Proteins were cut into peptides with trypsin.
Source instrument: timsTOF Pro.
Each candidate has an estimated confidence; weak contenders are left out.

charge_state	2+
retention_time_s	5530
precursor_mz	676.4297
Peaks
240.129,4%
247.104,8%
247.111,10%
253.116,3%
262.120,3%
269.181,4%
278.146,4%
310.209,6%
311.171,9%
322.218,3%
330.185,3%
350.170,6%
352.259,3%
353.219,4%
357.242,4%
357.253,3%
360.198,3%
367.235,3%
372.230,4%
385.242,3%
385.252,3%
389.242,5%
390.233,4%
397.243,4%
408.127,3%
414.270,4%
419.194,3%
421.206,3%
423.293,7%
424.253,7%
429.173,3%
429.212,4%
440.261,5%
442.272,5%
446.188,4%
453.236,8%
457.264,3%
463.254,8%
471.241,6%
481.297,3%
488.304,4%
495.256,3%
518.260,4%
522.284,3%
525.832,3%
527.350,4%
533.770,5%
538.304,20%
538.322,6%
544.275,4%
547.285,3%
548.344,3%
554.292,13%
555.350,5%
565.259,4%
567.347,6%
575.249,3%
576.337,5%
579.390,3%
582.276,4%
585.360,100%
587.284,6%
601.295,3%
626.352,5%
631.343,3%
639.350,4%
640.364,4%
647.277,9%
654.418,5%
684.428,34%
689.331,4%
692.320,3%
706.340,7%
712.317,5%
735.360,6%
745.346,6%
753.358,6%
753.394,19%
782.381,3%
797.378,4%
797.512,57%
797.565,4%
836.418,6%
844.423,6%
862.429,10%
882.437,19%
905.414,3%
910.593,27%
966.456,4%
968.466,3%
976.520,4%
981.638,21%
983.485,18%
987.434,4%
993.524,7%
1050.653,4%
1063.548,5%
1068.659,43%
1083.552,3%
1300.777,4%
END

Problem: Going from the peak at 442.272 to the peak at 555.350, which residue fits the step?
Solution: gap=113.078; residue=leucine or isoleucine (L/I); residue mass=113.084

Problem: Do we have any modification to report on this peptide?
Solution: No.

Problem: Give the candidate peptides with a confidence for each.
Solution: GIISALLVPVLEK - secure

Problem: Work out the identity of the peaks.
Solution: 389.242 y3, 488.304 y4, 585.360 y5, 684.428 y6, 797.512 y7, 910.593 y8, 981.638 y9, 1068.659 y10, 442.272 b5, 555.350 b6, 567.347 y5-H2O, 1050.653 y10-H2O, 525.832 y10-H2O++, 353.219 b4-H2O, 424.253 b5-H2O, 414.270 a5, 385.242 IISA internal, 423.293 LLVP internal